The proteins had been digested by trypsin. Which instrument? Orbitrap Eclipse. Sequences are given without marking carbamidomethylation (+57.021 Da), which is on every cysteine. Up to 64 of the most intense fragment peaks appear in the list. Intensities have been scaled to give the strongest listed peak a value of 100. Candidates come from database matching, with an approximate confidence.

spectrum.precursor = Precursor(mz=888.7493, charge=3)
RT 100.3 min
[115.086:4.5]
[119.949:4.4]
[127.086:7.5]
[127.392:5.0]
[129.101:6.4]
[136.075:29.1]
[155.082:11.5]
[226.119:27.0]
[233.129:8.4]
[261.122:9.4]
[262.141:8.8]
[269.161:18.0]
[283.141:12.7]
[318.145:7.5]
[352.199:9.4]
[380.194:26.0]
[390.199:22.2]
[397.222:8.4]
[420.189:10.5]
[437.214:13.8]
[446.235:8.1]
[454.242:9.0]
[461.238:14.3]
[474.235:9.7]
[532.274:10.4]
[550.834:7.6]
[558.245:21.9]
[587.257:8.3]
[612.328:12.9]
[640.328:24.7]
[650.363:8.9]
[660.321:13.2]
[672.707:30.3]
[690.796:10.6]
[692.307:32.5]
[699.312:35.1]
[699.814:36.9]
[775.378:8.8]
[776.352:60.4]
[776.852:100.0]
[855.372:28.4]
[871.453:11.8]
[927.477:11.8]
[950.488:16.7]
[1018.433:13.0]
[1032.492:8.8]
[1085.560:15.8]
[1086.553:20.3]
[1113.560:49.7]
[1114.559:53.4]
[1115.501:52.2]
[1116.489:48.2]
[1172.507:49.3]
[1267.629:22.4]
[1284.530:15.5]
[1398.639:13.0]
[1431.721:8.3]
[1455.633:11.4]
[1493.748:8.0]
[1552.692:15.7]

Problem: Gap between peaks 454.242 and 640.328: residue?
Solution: Observed difference: 186.086. Matching residue: tryptophan (W). Residue mass: 186.079.

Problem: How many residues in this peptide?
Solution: Length: 25 residues.

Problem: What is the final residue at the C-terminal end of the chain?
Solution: Lysine, i.e. K.

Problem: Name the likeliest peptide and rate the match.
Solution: WPLGWPVGGYPGPQGPYYCAAGADK (99%)

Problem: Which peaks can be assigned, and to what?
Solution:
- PG-CO internal, 127.09
- y1-H2O, 129.10
- imm. Y, 136.08
- PG internal, 155.08
- PQ internal, 226.12
- YP-CO internal, 233.13
- YP internal, 261.12
- y2, 262.14
- GPQ internal, 283.14
- GYP internal, 318.15
- PGPQ internal, 380.19
- y4, 390.20
- b3, 397.22
- PGPQG internal, 437.21
- b4, 454.24
- y5, 461.24
- PVGGY internal, 474.24
- y6, 532.27
- y10++, 558.25
- a5, 612.33
- b5, 640.33
- PLGWPV internal, 650.36
- y13-NH3++, 690.80
- y7, 692.31
- y13++, 699.31
- y13++ isotope, 699.81
- y15++, 776.35
- y15++ isotope, 776.85
- y8, 855.37
- b9, 950.49
- y9, 1018.43
- a10, 1085.56
- b10, 1113.56
- b10 isotope, 1114.56
- y10, 1115.50
- y11, 1172.51
- b12, 1267.63

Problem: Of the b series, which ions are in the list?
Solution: b3, b4, b5, b9, b10 and b12.

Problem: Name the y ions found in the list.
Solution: y2, y4, y5, y6, y7, y8, y9, y10, y11, y13 and y15.